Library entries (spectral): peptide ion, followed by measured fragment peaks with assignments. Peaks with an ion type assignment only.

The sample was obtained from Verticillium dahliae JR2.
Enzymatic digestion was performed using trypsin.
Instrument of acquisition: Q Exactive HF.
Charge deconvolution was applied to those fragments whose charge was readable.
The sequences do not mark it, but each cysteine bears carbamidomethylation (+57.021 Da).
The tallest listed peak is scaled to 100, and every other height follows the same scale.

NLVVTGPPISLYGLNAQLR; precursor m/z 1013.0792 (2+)
```text
155.081	2 "int(GP)"
171.149	3 "int(VV-CO)"
175.119	4 "y1"
183.113	4 "int(VT-H2O)"
199.145	3 "int(VV)"
200.139	35 "a2"
201.123	3 "int(VT)"
213.159	2 "int(LV)"
228.134	46 "b2"
252.134	2 "int(GPP)"
282.181	3 "int(VVT-H2O)"
285.155	3 "int(GLN)"
288.203	3 "y2"
299.208	8 "a3"
300.192	3 "int(VVT)"
308.194	10 "int(PPI)"
310.174	4 "b3-NH3"
327.202	76 "b3"
365.218	2 "int(GPPI)"
416.261	2 "y3"
426.272	8 "b4"
487.300	3 "y4"
508.311	3 "int(PPISL)"
527.316	3 "b5"
566.331	3 "b6-H2O"
567.318	2 "b6-NH3"
601.341	8 "y5"
714.423	2 "y6"
771.448	15 "y7"
934.508	16 "y8"
1047.596	9 "y9"
1134.625	24 "y10"
1247.711	1 "y11"
1344.761	17 "y12"
1441.814	100 "y13"
1498.837	47 "y14"
1599.881	50 "y15"
1698.952	26 "y16"
```
Estimated probability: 0.99

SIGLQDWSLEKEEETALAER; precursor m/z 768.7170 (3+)
```text
159.092	5 "W immonium"
171.112	5 "int(IG)"
173.129	100 "a2"
175.119	10 "y1"
201.088	1 "int(AE)"
201.123	20 "b2"
240.134	6 "b3-H2O"
242.149	2 "int(LQ)"
243.134	3 "int(LE)"
244.093	9 "int(QD)"
258.145	30 "b3"
299.170	4 "int(GLQ)"
304.163	4 "y2"
343.236	5 "a4"
357.177	1 "int(LQD)"
358.173	2 "y3-NH3"
371.134	2 "int(DWS-H2O)"
371.230	2 "b4"
375.198	10 "y3"
389.144	1 "int(DWS)"
414.199	4 "int(GLQD)"
430.170	2 "int(QDW)"
488.284	9 "y4"
559.321	8 "y5"
660.368	13 "y6"
709.360	3 "y12++"
752.877	4 "y13++"
782.379	1 "b7-H2O"
789.413	9 "y7"
800.385	2 "b7"
845.919	6 "y14++"
900.439	2 "y8-H2O"
918.450	15 "y8"
967.460	5 "y16++"
1029.485	5 "y9-H2O"
1043.497	1 "y18-H2O++"
1047.492	23 "y9"
1175.589	22 "y10"
1286.605	2 "y11-H2O"
1304.629	12 "y11"
1417.705	7 "y12"
1504.735	11 "y13"
1805.853	6 "y15"
1915.882	13 "y16-H2O"
2104.018	39 "y18"
```
Estimated probability: 0.99

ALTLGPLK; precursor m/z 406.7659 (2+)
```text
70.066	13 "P immonium"
86.097	100 "L/I immonium"
130.085	8 "y1-NH3"
147.113	11 "y1"
157.134	75 "a2"
185.128	24 "b2"
268.167	9 "b3-H2O"
357.249	9 "y3"
414.272	29 "y4"
628.406	29 "y6"
```
Estimated probability: 0.98

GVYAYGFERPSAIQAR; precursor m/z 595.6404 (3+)
```text
129.102	39 "a2"
129.112	1 "R immonium"
136.076	100 "Y immonium"
157.097	7 "b2"
158.092	2 "y1-NH3"
175.118	13 "y1"
207.113	23 "int(YA-CO)"
235.107	9 "int(YA)"
246.157	2 "y2"
292.129	3 "int(AYG)"
302.152	1 "b3-H2O"
320.160	18 "b3"
357.188	1 "y3-NH3"
363.202	1 "y7-NH3++"
368.159	1 "int(YGF)"
391.199	2 "b4"
449.763	2 "y8++"
487.300	1 "y4"
558.341	1 "y5"
587.822	4 "y10++"
742.419	22 "y7"
1231.653	22 "y11"
1394.715	30 "y12"
1465.753	21 "y13"
1628.823	24 "y14"
```
Estimated probability: 0.99